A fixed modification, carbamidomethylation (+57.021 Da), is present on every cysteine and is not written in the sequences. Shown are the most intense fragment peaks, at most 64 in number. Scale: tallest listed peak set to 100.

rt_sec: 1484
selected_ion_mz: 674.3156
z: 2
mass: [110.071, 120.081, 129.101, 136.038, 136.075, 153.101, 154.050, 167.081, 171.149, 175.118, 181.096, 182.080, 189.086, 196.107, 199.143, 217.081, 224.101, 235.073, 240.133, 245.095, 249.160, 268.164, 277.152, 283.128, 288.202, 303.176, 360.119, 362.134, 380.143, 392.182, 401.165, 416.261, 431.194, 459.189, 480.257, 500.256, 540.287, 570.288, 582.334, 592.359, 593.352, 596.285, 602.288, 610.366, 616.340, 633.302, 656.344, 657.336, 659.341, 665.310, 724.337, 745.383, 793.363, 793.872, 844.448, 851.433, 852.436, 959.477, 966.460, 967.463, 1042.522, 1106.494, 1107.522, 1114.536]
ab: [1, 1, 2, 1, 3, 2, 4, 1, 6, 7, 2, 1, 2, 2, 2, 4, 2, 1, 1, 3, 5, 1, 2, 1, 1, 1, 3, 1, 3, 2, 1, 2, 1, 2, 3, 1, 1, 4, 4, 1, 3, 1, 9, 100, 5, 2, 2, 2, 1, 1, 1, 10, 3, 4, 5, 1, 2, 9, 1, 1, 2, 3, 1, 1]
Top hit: GSPM[Oxidation]DVEAEIQR
Assignment confidence: 99%
Molecular formula: C54H90N16O22S; Precursor error: +2.2 ppm; Intensity explained: 23%; Backbone bonds with an ion: 8 of 11; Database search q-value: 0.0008; Measured neutral mass: 1346.617 Da; Order not fixed by the main ion series: G1-S2, P3-M4, A8-E9
What each peak is: y1 175.118; b3-H2O 224.101; y2 303.176; int. PM[Oxidation]D 360.119; y3 416.261; int. PM[Oxidation]DV 459.189; y10-CH4SO^2+ 570.288; y10^2+ 602.288; y5 616.340; precursor-H2O^2+ 665.310; y6 745.383; y7 844.448; y8 959.477

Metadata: Digestion: trypsin. The peptide ions were fragmented by HCD; the mass spectrometer was Q Exactive.